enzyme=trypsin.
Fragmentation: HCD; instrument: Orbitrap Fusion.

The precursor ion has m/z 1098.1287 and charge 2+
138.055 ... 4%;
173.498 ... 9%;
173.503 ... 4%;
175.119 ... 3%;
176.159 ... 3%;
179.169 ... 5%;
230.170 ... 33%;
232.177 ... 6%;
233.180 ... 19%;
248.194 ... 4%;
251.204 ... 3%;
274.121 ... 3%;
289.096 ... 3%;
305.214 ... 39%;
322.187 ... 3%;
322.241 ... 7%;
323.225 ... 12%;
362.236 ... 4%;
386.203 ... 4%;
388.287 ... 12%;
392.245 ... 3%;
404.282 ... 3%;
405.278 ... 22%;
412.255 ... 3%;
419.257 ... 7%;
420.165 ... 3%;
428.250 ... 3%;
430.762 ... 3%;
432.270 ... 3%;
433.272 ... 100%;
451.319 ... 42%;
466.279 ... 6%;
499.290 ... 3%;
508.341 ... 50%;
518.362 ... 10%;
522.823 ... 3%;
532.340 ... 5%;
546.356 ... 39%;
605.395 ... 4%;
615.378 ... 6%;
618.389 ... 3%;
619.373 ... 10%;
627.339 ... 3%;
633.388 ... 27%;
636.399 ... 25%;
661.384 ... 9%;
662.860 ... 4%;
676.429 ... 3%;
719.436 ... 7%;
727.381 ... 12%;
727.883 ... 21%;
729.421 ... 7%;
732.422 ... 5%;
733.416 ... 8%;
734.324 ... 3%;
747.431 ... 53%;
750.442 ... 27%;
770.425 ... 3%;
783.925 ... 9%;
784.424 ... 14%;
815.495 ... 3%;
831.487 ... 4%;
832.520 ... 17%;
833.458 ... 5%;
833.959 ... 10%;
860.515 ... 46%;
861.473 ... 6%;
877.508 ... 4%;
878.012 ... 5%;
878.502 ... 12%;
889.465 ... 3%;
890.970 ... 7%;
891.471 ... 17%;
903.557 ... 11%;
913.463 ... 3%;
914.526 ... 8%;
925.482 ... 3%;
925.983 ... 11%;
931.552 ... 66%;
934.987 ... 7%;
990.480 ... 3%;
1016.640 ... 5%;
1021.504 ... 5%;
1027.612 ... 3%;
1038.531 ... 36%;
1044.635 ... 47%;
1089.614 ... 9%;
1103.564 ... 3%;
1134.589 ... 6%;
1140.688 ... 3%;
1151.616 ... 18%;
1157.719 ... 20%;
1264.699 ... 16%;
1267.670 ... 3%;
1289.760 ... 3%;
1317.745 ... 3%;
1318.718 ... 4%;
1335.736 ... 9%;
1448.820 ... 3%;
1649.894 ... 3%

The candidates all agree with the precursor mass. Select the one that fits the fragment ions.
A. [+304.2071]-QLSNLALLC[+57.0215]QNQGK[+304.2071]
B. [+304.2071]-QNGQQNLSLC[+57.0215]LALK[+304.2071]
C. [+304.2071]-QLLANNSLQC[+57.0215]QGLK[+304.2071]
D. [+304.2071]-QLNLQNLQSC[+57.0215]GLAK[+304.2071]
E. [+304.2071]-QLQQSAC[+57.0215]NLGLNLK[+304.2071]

It's A: [+304.2071]-QLSNLALLC[+57.0215]QNQGK[+304.2071]. Matched fragment ions of the b and y series: 20 for A, 3 for B, 4 for C, 4 for D and 4 for E.

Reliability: 99%
Explained peaks: 451.32 y1, 508.34 y2, 636.40 y3, 750.44 y4, 878.50 y5, 1038.53 y6, 1151.62 y7, 1264.70 y8, 1335.74 y9, 1448.82 y10, 1649.89 y12, 433.27 b1, 546.36 b2, 633.39 b3, 747.43 b4, 860.52 b5, 931.55 b6, 1044.64 b7, 1157.72 b8, 1317.75 b9, 618.39 y3-H2O, 619.37 y3-NH3, 733.42 y4-NH3, 861.47 y5-NH3, 1021.50 y6-NH3, 1134.59 y7-NH3, 1318.72 y9-NH3, 615.38 b3-H2O, 729.42 b4-H2O, 914.53 b6-NH3, 1027.61 b7-NH3, 1140.69 b8-NH3, 405.28 a1, 518.36 a2, 605.40 a3, 719.44 a4, 832.52 a5, 903.56 a6, 1016.64 a7, 1289.76 a9, 1089.61 precursor-NH3++, 274.12 internal LC[+57.0215], 289.10 internal C[+57.0215]Q, 386.20 internal SNLA, 412.26 internal NLAL, 428.25 internal LSNL, 305.21 tag ion